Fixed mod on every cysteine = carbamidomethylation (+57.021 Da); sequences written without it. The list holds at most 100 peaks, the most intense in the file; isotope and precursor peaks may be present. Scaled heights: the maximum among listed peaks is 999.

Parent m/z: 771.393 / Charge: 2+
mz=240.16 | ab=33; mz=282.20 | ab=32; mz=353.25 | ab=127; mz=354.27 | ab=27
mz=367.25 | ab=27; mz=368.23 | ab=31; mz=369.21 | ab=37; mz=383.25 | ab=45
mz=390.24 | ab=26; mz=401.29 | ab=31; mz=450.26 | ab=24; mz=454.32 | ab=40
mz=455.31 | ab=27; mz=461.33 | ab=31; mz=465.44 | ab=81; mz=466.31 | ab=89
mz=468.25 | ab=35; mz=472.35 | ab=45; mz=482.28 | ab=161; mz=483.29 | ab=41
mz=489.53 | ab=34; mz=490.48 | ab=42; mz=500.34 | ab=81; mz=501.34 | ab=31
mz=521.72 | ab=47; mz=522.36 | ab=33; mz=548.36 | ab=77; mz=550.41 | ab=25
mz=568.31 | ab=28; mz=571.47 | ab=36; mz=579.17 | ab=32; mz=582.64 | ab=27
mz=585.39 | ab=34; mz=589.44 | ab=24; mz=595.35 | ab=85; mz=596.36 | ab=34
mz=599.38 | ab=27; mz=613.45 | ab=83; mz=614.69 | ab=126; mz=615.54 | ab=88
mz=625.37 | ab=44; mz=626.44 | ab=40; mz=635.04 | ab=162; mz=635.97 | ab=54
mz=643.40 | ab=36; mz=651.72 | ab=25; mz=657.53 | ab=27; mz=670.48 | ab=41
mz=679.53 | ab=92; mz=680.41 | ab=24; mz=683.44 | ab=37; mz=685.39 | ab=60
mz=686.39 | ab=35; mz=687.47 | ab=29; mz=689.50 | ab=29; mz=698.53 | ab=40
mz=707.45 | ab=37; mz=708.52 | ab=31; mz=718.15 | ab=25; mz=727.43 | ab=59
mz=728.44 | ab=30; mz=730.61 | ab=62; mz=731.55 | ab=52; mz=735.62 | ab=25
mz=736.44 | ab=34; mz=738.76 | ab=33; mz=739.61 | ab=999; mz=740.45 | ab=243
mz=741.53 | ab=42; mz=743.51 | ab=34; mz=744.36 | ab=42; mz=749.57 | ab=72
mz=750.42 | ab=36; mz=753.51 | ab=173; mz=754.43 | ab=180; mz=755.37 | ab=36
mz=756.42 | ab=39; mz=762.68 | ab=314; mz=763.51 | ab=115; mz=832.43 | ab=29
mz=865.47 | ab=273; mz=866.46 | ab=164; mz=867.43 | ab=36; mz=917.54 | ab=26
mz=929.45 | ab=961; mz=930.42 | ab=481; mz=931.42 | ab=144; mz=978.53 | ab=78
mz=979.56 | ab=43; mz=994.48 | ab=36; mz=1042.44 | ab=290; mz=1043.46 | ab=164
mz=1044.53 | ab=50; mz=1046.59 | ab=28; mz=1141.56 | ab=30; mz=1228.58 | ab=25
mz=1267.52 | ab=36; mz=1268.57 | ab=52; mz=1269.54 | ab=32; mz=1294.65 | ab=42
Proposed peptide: ALESVLPM[Oxidation]HSASQR
Estimated probability: 99%
Modifications: oxidation on M8
Explained intensity: 42%
Backbone bonds with an ion: 10 of 13
Neutral mass: 1540.771 Da
Order not fixed by the main ion series: A1-L2, S12-R14
Annotated peaks: y(8) (929.45); y(8)+i (930.42); prec-H2O(2+) (762.68); y(9) (1042.44); y(9)+i (1043.46); b(5)-H2O (482.28); y(11)(2+) (614.69); y(12)(2+) (679.53); b(6)-H2O (595.35); b(6) (613.45); y(8)(2+) (465.44); b(5) (500.34); y(5) (548.36); y(6) (685.39); b(4)-H2O (383.25); a(5) (472.35); b(5)-H2O+i (483.29); b(9) (994.48); y(6)+i (686.39); a(6) (585.39); b(6)-H2O+i (596.36); y(4) (461.33); b(5)+i (501.34); b(4) (401.29); y(10) (1141.56); y(7) (832.43); y(3) (390.24); y(11) (1228.58)

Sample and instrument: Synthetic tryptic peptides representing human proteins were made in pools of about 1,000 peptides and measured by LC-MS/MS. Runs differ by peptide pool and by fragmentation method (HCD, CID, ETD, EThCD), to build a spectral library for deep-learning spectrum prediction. Recorded for this sample: run type: standard; material: synthetic tryptic peptide pool. Spectra from Orbitrap Fusion ETD, fragmentation method CID. Fragment tolerance: 0.5 m/z. Material: synthetic peptides.